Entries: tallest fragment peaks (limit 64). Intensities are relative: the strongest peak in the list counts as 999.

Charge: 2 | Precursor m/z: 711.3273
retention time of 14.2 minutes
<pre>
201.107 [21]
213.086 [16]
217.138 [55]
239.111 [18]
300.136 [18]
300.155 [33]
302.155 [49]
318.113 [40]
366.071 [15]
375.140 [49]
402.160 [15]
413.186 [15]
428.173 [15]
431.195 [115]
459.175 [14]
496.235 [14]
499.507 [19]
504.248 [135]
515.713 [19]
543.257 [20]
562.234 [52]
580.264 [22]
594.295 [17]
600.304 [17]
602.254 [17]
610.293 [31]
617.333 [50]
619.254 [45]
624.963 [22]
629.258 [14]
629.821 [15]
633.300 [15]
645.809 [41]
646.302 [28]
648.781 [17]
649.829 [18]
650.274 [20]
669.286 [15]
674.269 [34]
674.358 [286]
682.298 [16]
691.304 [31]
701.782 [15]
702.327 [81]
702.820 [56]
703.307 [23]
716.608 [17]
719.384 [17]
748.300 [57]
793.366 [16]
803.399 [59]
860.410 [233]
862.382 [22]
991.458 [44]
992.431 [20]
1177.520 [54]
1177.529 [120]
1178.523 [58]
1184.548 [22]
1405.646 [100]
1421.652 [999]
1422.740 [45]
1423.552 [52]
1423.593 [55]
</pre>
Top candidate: MIGEMGEGLSGGQR
Certainty: 99%
Could also be: none close
PTMs: none; Formula: C56H96N18O21S2; Intensity explained: 73%; Bond coverage: 9 of 13; Protein match: ABC transporter related (Amuc_0157, B2ULV7); Taxon: Akkermansia muciniphila; Precursor neutral mass: 1420.640 Da
Peak annotations: precursor = 1421.652 | y7 = 674.358 | y9 = 860.410 | y5 = 504.248 | y12 = 1177.529 | b4 = 431.195 | precursor-H2O 2+ = 702.327 | y8 = 803.399 | y12 isotope = 1178.523 | b7 = 748.300 | precursor-NH3 2+ = 702.820 | a2 = 217.138 | b5 = 562.234 | y6 = 617.333 | b3 = 302.155 | b6 = 619.254 | y10 = 991.458 | y13 2+ = 645.809 | int. GEM = 318.113 | int. IGE = 300.155 | y12-H2O 2+ = 580.264 | y6-NH3 = 600.304 | b4-H2O = 413.186 | y10 2+ = 496.235

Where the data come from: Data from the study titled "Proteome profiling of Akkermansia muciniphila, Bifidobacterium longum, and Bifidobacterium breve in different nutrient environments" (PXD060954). Sample species: Akkermansia muciniphila ATCC BAA-835. The sample: strain: ATCC BAA-835; treatment: monoculture; medium: BHI base medium; material: cell pellet; time: 24 h. Digest: trypsin. For these measurements the instrument was timsTOF Pro.